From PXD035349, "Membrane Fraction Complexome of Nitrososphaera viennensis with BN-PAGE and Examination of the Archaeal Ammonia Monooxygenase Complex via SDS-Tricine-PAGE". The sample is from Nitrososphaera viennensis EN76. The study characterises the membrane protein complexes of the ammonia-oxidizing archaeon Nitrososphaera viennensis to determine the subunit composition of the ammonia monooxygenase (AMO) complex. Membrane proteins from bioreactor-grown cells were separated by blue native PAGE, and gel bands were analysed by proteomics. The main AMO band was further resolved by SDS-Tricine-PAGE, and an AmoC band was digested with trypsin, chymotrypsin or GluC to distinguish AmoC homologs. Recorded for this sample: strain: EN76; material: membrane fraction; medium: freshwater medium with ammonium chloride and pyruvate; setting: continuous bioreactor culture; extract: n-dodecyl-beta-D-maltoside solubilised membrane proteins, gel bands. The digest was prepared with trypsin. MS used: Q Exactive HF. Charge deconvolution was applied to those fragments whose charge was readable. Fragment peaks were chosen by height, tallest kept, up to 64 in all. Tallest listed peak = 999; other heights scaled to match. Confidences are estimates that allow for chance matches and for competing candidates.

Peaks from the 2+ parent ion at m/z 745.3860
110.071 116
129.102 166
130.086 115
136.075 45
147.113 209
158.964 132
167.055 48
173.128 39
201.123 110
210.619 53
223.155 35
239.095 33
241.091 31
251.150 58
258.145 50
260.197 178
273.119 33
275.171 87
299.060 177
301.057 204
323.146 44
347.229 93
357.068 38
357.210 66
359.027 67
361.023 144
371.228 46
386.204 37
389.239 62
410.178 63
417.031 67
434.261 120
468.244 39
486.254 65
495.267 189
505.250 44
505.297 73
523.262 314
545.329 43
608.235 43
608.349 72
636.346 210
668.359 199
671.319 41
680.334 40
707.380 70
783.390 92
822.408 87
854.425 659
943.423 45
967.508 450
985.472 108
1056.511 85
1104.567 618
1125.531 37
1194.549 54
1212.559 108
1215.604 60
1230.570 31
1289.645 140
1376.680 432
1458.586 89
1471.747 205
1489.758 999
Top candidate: ISGQHIADYASSLK, confident
PTMs: none | Explained intensity: 78% | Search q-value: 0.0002 | Organism: Nitrososphaera viennensis | Observed mass: 1488.757 Da | Residues whose order the peaks leave open: none
Fragment assignments:
147.113,y1
260.197,y2
347.229,y3
434.261,y4
505.297,y5
668.359,y6
783.390,y7
854.425,y8
967.508,y9
1104.567,y10
1289.645,y12
1376.680,y13
201.123,b2
258.145,b3
386.204,b4
523.262,b5
636.346,b6
707.380,b7
822.408,b8
985.472,b9
1056.511,b10
1230.570,b12
129.102,y1-18
130.086,y1-17
1215.604,y11-17
680.334,y13-17^2
505.250,b5-18
1125.531,b11-18
1212.559,b12-18
173.128,a2
495.267,a5
608.349,a6
1489.758,precursor
223.155,internal HI-28
251.150,internal HI
273.119,internal SGQ
323.146,internal GQH
410.178,internal SGQH
110.071,immonium H
136.075,immonium Y